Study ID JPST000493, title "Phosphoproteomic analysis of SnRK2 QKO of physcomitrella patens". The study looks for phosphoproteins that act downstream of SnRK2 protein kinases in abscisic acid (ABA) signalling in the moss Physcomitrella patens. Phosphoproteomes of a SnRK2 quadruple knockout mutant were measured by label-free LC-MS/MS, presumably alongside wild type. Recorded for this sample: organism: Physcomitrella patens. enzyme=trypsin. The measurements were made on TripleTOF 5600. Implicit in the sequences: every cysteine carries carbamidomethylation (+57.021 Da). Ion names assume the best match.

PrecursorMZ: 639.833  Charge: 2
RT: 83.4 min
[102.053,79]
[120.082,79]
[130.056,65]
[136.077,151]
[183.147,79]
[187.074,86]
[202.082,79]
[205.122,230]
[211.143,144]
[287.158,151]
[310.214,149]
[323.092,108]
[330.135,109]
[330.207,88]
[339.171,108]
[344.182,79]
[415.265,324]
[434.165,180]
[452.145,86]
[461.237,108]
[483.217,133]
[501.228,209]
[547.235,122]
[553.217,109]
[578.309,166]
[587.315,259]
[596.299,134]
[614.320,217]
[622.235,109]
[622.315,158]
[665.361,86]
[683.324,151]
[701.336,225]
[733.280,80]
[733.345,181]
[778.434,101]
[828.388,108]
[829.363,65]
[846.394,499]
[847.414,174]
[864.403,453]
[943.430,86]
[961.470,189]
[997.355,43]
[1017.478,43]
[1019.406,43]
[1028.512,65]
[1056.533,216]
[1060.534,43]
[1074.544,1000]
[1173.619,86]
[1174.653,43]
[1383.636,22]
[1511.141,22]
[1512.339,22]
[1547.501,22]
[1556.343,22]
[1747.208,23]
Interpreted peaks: y2+ at 205.122 | y5+ at 578.309 | y6+ at 665.361 | y7+ at 778.434 | b3+ at 202.082 | b6+ at 501.228 | b7+ at 614.320 | b8+ at 701.336 | b9+ at 864.403 | b10+ at 961.470 | b11+ at 1074.544 | b12+ at 1173.619 | b6-H2O+ at 483.217 | b7-H2O+ at 596.299 | b8-H2O+ at 683.324 | b9-H2O+ at 846.394 | b11-H2O+ at 1056.533 | internal PI-CO at 183.147 | internal PI at 211.143 | internal PIV at 310.214 | internal LSYP at 461.237 | imm(Y) at 136.077
Candidate peptides:
1. SGGLGELSYPIVS (0.99)
Monoisotopic mass: 1277.6503 Da
Precursor neutral mass: 1277.651 Da
Cleavage: one end was not made by the enzyme
Order not fixed by the main ion series: S1-G3, L4-E6